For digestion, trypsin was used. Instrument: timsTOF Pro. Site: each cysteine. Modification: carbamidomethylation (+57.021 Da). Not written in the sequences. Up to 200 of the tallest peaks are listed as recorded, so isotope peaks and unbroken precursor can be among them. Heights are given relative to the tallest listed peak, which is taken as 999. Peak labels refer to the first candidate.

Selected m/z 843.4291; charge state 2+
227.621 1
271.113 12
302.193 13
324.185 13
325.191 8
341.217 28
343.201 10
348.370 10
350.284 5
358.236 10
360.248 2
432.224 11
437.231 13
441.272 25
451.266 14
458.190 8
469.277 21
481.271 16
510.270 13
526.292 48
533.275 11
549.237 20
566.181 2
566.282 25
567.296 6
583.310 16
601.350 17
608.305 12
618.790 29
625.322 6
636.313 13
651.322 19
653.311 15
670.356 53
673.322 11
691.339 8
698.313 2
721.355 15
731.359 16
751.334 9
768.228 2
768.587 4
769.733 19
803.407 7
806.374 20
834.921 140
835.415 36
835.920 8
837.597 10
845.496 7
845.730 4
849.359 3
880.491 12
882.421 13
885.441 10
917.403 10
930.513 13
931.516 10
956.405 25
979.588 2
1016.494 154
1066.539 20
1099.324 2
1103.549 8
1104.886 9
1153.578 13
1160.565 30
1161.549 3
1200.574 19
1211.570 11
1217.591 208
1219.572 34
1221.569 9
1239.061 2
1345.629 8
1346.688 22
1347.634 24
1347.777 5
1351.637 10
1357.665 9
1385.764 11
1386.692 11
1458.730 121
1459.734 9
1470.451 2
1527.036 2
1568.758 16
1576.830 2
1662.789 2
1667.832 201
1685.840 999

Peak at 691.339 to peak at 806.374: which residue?
Observed difference: 115.035. Matching residue: aspartate (D). Residue mass: 115.027.

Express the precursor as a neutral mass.
Computed: 1684.844 Da. Method: (m/z − 1.00728) × 2.

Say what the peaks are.
432.224 -> y4 | 533.275 -> y5 | 691.339 -> y7 | 806.374 -> y8 | 1016.494 -> y10 | 1103.549 -> y11 | 1160.565 -> y12 | 1217.591 -> y13 | 1345.629 -> y14 | 673.322 -> y14++ | 1458.730 -> y15 | 341.217 -> b3 | 469.277 -> b4 | 526.292 -> b5 | 583.310 -> b6 | 670.356 -> b7 | 880.491 -> b9 | 1066.539 -> b11 | 1153.578 -> b12 | 1200.574 -> y13-NH3 | 721.355 -> y15-NH3++ | 324.185 -> b3-NH3 | 451.266 -> b4-H2O | 566.282 -> b6-NH3 | 653.311 -> b7-NH3 | 834.921 -> parent-NH3++ | 1685.840 -> parent | 1459.734 -> y15 13C

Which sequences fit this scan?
{"QVLQGGSPLDASTMPGK": "confident"}